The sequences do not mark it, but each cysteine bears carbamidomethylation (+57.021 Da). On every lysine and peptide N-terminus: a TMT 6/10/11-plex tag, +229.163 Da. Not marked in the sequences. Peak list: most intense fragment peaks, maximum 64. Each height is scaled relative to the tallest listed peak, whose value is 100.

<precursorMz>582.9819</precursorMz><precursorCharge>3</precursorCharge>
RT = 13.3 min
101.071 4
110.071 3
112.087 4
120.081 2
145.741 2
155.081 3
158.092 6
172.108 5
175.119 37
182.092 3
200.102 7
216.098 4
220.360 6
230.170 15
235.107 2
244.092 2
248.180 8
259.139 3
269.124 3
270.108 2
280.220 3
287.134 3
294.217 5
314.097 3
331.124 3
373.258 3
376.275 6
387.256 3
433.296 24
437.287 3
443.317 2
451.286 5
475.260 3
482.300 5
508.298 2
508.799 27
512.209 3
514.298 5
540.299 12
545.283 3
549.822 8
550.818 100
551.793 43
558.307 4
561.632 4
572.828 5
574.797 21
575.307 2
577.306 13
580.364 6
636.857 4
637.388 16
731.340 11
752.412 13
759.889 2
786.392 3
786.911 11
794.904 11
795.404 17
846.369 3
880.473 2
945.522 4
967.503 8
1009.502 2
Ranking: {"KWQDQQGQDR": "99%"}
PTMs: only the fixed ones | Elemental formula: C69[13C]8H121N21[15N]2O23 | Intensity explained: 27% | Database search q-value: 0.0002
Fragment assignments: 101.071 is Q immonium, 112.087 is R-NH3 immonium, 158.092 is y(1)-NH3, 175.119 is y(1), 230.170 is cleaved tag, 294.217 is b(1)^2+, 387.256 is b(2)^2+, 451.286 is b(3)^2+, 508.799 is b(4)^2+, 572.828 is b(5)^2+, 577.306 is parent-NH3^3+, 636.857 is b(6)^2+, 731.340 is y(6), 786.911 is b(9)^2+, 846.369 is y(7)

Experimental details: Sample organism: Oceanidesulfovibrio marinus. Proteins were subjected to digestion with trypsin. Acquired on Q Exactive Plus with HCD.